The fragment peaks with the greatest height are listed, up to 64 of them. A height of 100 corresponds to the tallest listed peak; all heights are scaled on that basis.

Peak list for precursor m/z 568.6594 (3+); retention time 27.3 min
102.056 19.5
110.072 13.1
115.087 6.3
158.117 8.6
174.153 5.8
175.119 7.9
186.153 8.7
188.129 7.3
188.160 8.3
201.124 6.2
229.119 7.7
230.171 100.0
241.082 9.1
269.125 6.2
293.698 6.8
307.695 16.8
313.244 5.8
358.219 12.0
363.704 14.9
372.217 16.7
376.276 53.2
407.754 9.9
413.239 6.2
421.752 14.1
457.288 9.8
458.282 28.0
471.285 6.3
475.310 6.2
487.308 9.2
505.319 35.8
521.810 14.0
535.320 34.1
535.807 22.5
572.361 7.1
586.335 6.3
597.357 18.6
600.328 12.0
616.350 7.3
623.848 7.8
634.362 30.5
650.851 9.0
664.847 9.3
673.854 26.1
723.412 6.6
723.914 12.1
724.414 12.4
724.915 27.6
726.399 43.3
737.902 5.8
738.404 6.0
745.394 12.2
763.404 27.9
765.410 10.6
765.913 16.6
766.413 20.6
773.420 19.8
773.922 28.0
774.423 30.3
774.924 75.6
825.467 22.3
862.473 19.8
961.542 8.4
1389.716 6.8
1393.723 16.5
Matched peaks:
mz,ion
376.276,y1
505.319,y2
634.362,y3
763.404,y4
862.473,y5
961.542,y6
623.848,y8^2
458.282,b1
307.695,b2^2
372.217,b3^2
421.752,b4^2
471.285,b5^2
535.807,b6^2
600.328,b7^2
664.847,b8^2
487.308,y2-H2O
616.350,y3-H2O
745.394,y4-H2O
597.357,b2-NH3
726.399,b3-NH3
363.704,b3-NH3^2
825.467,b4-NH3
413.239,b4-NH3^2
201.124,internal EV-CO
229.119,internal EV
102.056,Imm-E
230.171,tag ion
Suggested sequence: (tmt)-K(succ)REVVEEEK(tmt)
Estimated confidence: 0.90
Modifications: a TMT 6/10/11-plex tag on the N-terminus, succinylation on K1 and a TMT 6/10/11-plex tag on K9
Elemental formula: C68[13C]8H128N16[15N]2O25
Error: +3.3 ppm
Explained intensity: 52%
Cleavages seen: 8 of 8
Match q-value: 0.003
Residues whose order the peaks leave open: none

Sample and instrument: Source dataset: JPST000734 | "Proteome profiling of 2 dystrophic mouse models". Species: Mus musculus. Sample details: strain: C57BL/6 background; material: tibialis anterior muscle; health: mixed: healthy and Duchenne muscular dystrophy models; time: 16 weeks of age; multiplexed genotypes: wild type, mdx, mdx52 (3 mice each); fraction: IEF fraction 40. Peptides were generated by digestion with trypsin. Acquisition details: instrument Q Exactive, fragmentation HCD.